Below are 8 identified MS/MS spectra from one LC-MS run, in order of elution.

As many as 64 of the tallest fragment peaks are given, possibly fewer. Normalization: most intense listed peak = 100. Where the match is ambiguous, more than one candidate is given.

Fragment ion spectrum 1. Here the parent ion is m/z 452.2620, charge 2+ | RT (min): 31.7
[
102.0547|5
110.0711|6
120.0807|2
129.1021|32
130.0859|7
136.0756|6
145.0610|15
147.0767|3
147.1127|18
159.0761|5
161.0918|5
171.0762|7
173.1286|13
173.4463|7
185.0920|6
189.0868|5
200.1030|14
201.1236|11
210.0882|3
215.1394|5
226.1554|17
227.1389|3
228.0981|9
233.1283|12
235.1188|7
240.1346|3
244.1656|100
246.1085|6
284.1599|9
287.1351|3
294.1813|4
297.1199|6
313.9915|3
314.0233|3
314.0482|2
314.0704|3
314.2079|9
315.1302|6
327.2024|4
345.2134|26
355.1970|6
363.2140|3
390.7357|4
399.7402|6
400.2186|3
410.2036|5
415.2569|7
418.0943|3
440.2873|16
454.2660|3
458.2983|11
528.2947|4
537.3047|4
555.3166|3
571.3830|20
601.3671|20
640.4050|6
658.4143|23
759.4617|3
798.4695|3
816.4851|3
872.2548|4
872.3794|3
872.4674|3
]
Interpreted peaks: 147.1127 is y1 +K, 244.1656 is y2 +P, 345.2134 is y3 +T, 458.2983 is y4 +L, 571.3830 is y5 +L, 658.4143 is y6 +S, 759.4617 is y7 +T, 816.4851 is y8 +G, 145.0610 is b2 +SG, 246.1085 is b3 +T, 129.1021 is y1-18, 130.0859 is y1-17, 226.1554 is y2-18, 227.1389 is y2-17, 327.2024 is y3-18, 440.2873 is y4-18, 640.4050 is y6-18, 798.4695 is y8-18, 399.7402 is y8-18(2+), 228.0981 is b3-18, 315.1302 is b4-18, 159.0761 is int GT, 161.0918 is int TS-28, 171.0762 is int TS-18, 173.1286 is int SL-28, 189.0868 is int TS, 201.1236 is int SL, 215.1394 is int LT, 314.2079 is int SLL, 415.2569 is int TSLL
Putative peptide: SGTSLLTPK
Estimated confidence: high
Modified residues: none | Calculated monoisotopic mass: 902.5073 Da | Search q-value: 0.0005 | Protein match: CDKN2A-interacting protein (CDKN2AIP, Q9NXV6) | Organism: Homo sapiens

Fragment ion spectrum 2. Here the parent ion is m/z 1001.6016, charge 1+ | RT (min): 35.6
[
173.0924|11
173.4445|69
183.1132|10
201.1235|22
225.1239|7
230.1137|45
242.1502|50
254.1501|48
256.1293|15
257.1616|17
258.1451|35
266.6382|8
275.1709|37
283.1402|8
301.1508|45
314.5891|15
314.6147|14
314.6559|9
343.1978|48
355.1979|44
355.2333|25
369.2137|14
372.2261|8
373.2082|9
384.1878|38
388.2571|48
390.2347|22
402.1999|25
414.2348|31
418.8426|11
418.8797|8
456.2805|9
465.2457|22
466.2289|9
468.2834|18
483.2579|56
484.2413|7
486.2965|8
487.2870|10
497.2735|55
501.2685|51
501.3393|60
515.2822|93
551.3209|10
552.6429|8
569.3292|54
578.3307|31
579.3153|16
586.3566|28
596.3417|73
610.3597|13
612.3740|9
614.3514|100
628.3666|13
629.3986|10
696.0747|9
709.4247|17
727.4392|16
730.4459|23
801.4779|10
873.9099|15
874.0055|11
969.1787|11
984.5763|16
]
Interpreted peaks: 275.1709 is y2 +QK, 388.2571 is y3 +I, 501.3393 is y4 +L, 629.3986 is y5 +Q, 730.4459 is y6 +T, 801.4779 is y7 +A, 201.1235 is b2 +VT, 373.2082 is b4 +AT, 501.2685 is b5 +Q, 614.3514 is b6 +L, 727.4392 is b7 +I, 257.1616 is y2-18, 612.3740 is y5-17, 355.1979 is b4-18, 483.2579 is b5-18, 484.2413 is b5-17, 596.3417 is b6-18, 709.4247 is b7-18, 586.3566 is a6, 984.5763 is prec-17, 283.1402 is int ATQ-18, 301.1508 is int ATQ, 343.1978 is int TQL, 355.2333 is int QLI, 402.1999 is int TATQ, 414.2348 is int ATQL, 456.2805 is int TQLI
Putative peptide: VTATQLIQK
Estimated confidence: high
Modified residues: none | Calculated monoisotopic mass: 1000.5917 Da | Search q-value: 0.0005 | Protein match: Lipopolysaccharide-responsive and beige-like anchor protein (LRBA, P50851) | Organism: Homo sapiens

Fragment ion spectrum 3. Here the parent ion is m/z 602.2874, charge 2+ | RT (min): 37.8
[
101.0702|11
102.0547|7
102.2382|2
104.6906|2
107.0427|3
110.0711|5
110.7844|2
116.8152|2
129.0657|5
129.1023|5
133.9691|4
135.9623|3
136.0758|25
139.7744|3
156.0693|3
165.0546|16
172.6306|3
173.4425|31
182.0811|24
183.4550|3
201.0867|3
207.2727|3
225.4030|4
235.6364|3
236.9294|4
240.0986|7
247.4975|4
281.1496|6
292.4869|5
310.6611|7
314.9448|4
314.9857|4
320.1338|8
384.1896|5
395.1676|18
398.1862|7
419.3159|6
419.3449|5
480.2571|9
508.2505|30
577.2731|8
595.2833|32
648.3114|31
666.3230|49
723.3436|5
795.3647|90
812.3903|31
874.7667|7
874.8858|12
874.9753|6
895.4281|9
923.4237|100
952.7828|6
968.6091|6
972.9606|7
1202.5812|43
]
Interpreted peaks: 182.0811 is y1 +Y, 281.1496 is y2 +V, 201.0867 is b2 +AE, 395.1676 is b4 +HG, 508.2505 is b5 +L, 595.2833 is b6 +S, 666.3230 is b7 +A, 795.3647 is b8 +E, 398.1862 is b8(2+), 923.4237 is b9 +Q, 320.1338 is b3-18, 577.2731 is b6-18, 648.3114 is b7-18, 480.2571 is a5, 895.4281 is a9, 101.0702 is Imm-Q, 102.0547 is Imm-E, 110.0711 is Imm-H, 136.0758 is Imm-Y
Putative peptide: AEHGLSAEQVY
Estimated confidence: high
Modified residues: none | Calculated monoisotopic mass: 1202.5568 Da | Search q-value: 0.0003 | Protein match: Jerky protein homolog (JRK, O75564) | Organism: Homo sapiens

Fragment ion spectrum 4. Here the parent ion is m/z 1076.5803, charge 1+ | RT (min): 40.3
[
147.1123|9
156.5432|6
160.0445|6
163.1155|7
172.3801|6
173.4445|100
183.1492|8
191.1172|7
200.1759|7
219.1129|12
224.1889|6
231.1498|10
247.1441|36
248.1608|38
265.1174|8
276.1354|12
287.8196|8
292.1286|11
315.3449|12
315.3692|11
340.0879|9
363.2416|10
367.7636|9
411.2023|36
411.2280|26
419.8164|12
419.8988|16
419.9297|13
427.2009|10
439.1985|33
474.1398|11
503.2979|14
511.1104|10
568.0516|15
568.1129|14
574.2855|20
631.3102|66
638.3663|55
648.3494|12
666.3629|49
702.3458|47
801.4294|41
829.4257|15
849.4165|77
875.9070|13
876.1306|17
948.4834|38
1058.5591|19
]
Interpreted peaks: 147.1123 is y1 +K, 248.1608 is y2 +T, 411.2280 is y3 +Y, 574.2855 is y4 +Y, 631.3102 is y5 +G, 702.3458 is y6 +A, 849.4165 is y7 +F, 948.4834 is y8 +V, 503.2979 is b5, 666.3629 is b6 +Y, 829.4257 is b7 +Y, 648.3494 is b6-18, 200.1759 is a2, 638.3663 is a6, 801.4294 is a7, 1058.5591 is prec-18, 191.1172 is int FA-28, 219.1129 is int FA, 247.1441 is int VF, 265.1174 is int YT, 276.1354 is int FAG, 292.1286 is int AGY, 439.1985 is int FAGY
Putative peptide: KVFAGYYTK
Estimated confidence: high
Modified residues: none | Calculated monoisotopic mass: 1075.5702 Da | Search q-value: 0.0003 | Protein match: Procollagen-lysine,2-oxoglutarate 5-dioxygenase 2 (PLOD2, O00469) | Organism: Homo sapiens

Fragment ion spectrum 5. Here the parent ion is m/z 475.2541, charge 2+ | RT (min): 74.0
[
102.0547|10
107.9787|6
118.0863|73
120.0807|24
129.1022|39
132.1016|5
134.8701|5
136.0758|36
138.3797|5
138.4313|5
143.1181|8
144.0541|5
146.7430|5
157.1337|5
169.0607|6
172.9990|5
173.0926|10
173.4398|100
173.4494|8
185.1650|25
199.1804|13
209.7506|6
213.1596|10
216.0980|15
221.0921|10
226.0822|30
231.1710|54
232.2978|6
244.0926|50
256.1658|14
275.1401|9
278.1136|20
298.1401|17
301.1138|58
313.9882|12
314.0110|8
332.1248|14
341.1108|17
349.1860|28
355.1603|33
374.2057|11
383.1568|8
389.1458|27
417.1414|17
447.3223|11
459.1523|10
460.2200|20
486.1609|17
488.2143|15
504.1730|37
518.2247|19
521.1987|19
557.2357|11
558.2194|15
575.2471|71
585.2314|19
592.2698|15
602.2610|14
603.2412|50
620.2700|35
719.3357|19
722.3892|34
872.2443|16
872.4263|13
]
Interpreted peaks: 118.0863 is y1 +V, 231.1710 is y2 +L, 244.0926 is b2 +NE, 301.1138 is b3 +G, 521.1987 is b5 +YG, 620.2700 is b6 +V, 719.3357 is b7 +V, 213.1596 is y2-18, 226.0822 is b2-18, 504.1730 is b5-17, 602.2610 is b6-18, 603.2412 is b6-17, 216.0980 is a2, 592.2698 is a6, 256.1658 is int GVV, 278.1136 is int GYG, 102.0547 is Imm-E, 136.0758 is Imm-Y
Putative peptide: NEGYGVVLV
Estimated confidence: high
Modified residues: none | Calculated monoisotopic mass: 948.4916 Da | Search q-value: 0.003 | Protein match: SHC SH2 domain-binding protein 1 (SHCBP1, Q8NEM2) | Organism: Homo sapiens

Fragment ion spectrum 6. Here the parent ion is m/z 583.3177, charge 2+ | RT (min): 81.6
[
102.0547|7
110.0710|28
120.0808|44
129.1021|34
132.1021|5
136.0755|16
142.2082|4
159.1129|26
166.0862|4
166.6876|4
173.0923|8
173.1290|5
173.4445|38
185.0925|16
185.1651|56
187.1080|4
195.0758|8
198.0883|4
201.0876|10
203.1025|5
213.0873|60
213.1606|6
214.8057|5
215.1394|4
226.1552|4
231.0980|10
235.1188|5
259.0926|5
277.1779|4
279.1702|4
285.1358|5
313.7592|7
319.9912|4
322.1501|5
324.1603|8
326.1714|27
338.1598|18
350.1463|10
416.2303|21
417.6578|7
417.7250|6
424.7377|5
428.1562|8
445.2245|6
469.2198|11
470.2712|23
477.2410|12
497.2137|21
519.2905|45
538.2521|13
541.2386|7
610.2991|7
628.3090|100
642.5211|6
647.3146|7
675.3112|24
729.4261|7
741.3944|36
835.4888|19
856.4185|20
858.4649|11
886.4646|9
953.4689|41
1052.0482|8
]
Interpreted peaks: 132.1021 is y1 +L, 279.1702 is y2 +F, 416.2303 is y3 +H, 628.3090 is y5 +PD, 741.3944 is y6 +I, 856.4185 is y7 +D, 953.4689 is y8 +P, 477.2410 is y8(2+), 213.1606 is b2 +VI, 610.2991 is y5-18, 185.1651 is a2, 326.1714 is int IPD, 350.1463 is int PDH, 497.2137 is int PDHF, 538.2521 is int PDIPD, 675.3112 is int PDIPDH, 110.0710 is Imm-H, 120.0808 is Imm-F
Putative peptide: VIPDIPDHFL
Estimated confidence: high
Modified residues: none | Calculated monoisotopic mass: 1164.6179 Da | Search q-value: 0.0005 | Protein match: Histone H4 transcription factor (HINFP, Q9BQA5) | Organism: Homo sapiens

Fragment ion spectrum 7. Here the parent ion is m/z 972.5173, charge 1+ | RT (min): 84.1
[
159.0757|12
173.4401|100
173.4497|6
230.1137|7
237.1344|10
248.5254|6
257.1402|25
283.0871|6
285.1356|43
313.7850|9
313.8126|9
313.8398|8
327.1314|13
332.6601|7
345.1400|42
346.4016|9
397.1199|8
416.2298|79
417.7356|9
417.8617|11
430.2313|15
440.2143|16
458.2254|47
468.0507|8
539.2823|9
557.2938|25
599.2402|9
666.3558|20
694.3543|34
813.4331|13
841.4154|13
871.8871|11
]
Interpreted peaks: 416.2298 is y3 +HFL, 159.0757 is b2 +SA, 230.1137 is b3 +A, 345.1400 is b4 +D, 458.2254 is b5 +L, 557.2938 is b6 +V, 694.3543 is b7 +H, 841.4154 is b8 +F, 327.1314 is b4-18, 440.2143 is b5-18, 539.2823 is b6-18, 430.2313 is a5, 666.3558 is a7, 237.1344 is int VH, 257.1402 is int HF-28, 285.1356 is int HF
Putative peptide: SAADLVHFL
Estimated confidence: high
Modified residues: none | Calculated monoisotopic mass: 971.5076 Da | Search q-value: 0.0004 | Protein match: Epidermal growth factor receptor kinase substrate 8 (EPS8, Q12929) | Organism: Homo sapiens

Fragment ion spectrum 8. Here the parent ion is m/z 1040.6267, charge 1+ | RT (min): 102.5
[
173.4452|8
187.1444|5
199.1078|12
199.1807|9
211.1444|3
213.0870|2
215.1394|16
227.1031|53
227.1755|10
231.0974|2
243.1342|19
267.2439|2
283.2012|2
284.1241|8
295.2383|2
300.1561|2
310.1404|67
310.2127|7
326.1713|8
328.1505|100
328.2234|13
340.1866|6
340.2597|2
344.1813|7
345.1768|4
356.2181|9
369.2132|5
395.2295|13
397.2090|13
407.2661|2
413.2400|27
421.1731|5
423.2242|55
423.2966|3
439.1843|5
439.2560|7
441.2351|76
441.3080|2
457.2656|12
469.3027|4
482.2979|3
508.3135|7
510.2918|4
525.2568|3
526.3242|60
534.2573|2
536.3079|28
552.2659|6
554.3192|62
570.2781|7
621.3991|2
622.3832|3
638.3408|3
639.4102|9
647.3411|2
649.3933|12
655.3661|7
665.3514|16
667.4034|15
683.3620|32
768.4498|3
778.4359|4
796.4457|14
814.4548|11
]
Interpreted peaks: 814.4548 is y7, 227.1755 is b2 +II, 554.3192 is b5 +PET, 667.4034 is b6 +L, 243.1342 is y2-18, 356.2181 is y3-18, 469.3027 is y4-18, 796.4457 is y7-18, 536.3079 is b5-18, 649.3933 is b6-18, 199.1807 is a2, 526.3242 is a5, 639.4102 is a6
Putative peptide: IIPETLLEL
Estimated confidence: fairly high
Also possible: ITEIPELIL - very low
Modified residues: none | Calculated monoisotopic mass: 1039.6165 Da | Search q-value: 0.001 | Protein match: S-phase kinase-associated protein 2 (SKP2, Q13309) | Organism: Homo sapiens

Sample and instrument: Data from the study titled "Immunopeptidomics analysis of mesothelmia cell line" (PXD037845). Organism(s): Homo sapiens. The samples were not digested with a protease. For these measurements the instrument was Orbitrap Fusion.